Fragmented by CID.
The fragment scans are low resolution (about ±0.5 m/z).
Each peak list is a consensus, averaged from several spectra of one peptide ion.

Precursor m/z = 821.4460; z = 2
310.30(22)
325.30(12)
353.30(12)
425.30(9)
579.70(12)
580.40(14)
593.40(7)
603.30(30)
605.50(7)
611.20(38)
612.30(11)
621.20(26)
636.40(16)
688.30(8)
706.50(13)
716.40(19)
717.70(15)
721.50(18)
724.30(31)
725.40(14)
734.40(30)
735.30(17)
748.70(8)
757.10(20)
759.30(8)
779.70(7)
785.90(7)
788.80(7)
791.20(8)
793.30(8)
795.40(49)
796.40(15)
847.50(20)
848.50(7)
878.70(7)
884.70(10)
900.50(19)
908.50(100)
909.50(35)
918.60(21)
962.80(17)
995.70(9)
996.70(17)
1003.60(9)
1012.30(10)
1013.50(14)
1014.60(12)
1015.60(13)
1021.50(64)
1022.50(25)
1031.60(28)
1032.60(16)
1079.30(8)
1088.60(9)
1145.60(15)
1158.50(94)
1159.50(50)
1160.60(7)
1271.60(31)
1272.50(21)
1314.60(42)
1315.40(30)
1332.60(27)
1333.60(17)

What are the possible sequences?
EAGIIHILALGEDYK 99%

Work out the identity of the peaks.
908.50: y8
1158.50: y10
1021.50: y9
1159.50: y10 13C
795.40: y7
1314.60: b13-H2O
611.20: y5
909.50: y8 13C
724.30: y6
1271.60: y11
734.40: b7
1315.40: b13-H2O 13C
603.30: b6-H2O
1031.60: b10
1332.60: b13
621.20: b6
1022.50: y9 13C
310.30: y2
1272.50: y11 13C
918.60: b9
847.50: b8
757.10: y14 2+
900.50: b9-H2O
716.40: b7-H2O
721.50: y13 2+
1333.60: b13 13C
735.30: b7 13C
636.40: y11 2+
1032.60: b10 13C
796.40: y7 13C
725.40: y6 13C
1013.50: b10-H2O
579.70: y10 2+
353.30: b4-H2O
612.30: y5 13C
1088.60: b11
425.30: y3
1003.60: y9-H2O or a10
848.50: b8 13C

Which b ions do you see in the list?
b6, b7, b8, b9, b10, b11 and b13.

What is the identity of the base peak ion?
Ion y8 is the peak at m/z 908.50: the last 8 residues (LALGEDYK), charge 1+.